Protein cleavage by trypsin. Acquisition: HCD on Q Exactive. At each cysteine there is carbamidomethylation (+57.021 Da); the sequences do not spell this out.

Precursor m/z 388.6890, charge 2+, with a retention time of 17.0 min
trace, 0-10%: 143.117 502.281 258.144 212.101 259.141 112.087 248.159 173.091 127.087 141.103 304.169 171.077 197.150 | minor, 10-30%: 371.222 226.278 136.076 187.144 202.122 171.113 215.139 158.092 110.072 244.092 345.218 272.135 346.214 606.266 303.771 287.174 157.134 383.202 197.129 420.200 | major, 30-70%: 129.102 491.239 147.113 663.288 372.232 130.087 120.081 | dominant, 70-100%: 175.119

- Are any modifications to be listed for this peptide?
  No, nothing to report.

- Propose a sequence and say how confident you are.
  - LGDAMNR	0.98

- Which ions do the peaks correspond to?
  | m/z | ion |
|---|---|
| 112.09 | immonium R-NH3 |
| 143.12 | a2+ |
| 158.09 | y1-NH3+ |
| 171.11 | b2+ |
| 175.12 | y1+ |
| 244.09 | int(GDA) |
| 258.14 | a3+ |
| 272.14 | y2-NH3+ |
| 420.20 | y3+ |
| 491.24 | y4+ |
| 606.27 | y5+ |
| 663.29 | y6+ |

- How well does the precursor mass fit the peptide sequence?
  The calculated m/z is 388.6896, so the error is -1.6 ppm.